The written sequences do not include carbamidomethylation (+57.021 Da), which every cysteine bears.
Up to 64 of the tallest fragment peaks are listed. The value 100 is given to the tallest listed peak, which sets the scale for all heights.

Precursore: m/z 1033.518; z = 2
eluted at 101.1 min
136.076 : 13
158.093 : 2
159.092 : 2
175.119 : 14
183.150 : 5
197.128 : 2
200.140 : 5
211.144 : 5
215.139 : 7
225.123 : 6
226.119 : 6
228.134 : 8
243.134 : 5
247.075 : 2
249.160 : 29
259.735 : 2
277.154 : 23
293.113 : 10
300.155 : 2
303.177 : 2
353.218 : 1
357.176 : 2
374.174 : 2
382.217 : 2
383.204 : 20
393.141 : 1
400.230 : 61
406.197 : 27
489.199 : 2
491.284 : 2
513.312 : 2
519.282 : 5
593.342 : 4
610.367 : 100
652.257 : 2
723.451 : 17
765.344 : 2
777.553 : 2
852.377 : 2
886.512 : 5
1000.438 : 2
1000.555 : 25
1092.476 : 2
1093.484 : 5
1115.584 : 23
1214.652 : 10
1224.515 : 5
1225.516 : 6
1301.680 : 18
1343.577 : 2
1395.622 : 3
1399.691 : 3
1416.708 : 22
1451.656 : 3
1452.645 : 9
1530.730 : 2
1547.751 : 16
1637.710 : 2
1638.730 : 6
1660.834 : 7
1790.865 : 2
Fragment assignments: imm Y (136.076), y1-NH3 (158.093), y1 (175.119), internal-IP-CO (183.150), internal-IP (211.144), internal-EL-CO (215.139), internal-EL-H2O (225.123), internal-PQ (226.119), internal-EL (243.134), internal-MD (247.075), a2 (249.160), b2 (277.154), internal-YE (293.113), y2 (303.177), internal-ELM (374.174), y3-H2O (382.217), y3-NH3 (383.204), internal-DNY (393.141), y3 (400.230), b3 (406.197), internal-ELMD (489.199), a4 (491.284), y4 (513.312), b4 (519.282), y5-NH3 (593.342), y5 (610.367), y6 (723.451), b6 (765.344), b7 (852.377), y7 (886.512), y8 (1000.555), y9 (1115.584), y10 (1214.652), y11 (1301.680), b11 (1343.577), y12-NH3 (1399.691), y12 (1416.708), y13-NH3 (1530.730), y13 (1547.751), y14 (1660.834)
Best hit: IYELMDSVDNYIPIPQR
ID confidence: 99%
PTMs: none
Calculated mass: 2065.0190 Da
Share of listed intensity explained: 88%
Protein: Elongation factor Tu (KK1_009425, A0A151TT81)
Position in protein: 272-288
Taxon: Cajanus cajan
Measured neutral mass: 2065.021 Da

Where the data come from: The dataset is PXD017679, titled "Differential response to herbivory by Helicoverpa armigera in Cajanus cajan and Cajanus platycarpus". Sample organism: Cajanus cajan. Sample conditions: material: leaf. Proteins were cut into peptides with trypsin. Analysis was carried out on Q Exactive HF.